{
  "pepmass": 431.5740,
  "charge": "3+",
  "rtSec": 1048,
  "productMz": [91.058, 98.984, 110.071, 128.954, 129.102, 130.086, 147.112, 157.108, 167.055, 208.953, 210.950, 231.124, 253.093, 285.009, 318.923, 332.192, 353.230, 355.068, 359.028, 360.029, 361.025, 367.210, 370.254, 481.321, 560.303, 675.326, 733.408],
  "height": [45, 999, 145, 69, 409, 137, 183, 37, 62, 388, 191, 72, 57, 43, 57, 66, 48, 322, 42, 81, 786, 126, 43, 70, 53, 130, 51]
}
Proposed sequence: RPVKHDIDGQK
Estimated confidence: 99%
Modified residues: none
Error: +0.4 ppm
Share of listed intensity explained: 30%
Bond coverage: 6 of 10
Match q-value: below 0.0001
Organism: Saccharomyces cerevisiae
Measured neutral mass: 1291.700 Da
Assignments: 110.07: immonium H, 129.10: y1-18, 130.09: y1-17, 147.11: y1, 332.19: y3, 353.23: b3, 367.21: b6^2+, 481.32: b4, 560.30: y5, 675.33: y6, 733.41: b6

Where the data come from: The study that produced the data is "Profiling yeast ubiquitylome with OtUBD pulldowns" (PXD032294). The sample comes from Saccharomyces cerevisiae. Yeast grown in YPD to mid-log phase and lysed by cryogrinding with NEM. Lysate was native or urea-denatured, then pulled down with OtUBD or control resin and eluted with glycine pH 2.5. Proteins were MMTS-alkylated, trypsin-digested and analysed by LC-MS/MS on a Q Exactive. Conditions of this sample: material: whole cell lysate, affinity pulldown eluate; medium: YPD; time: mid-exponential phase. Digestion protease: trypsin. The instrument in this experiment was Q Exactive.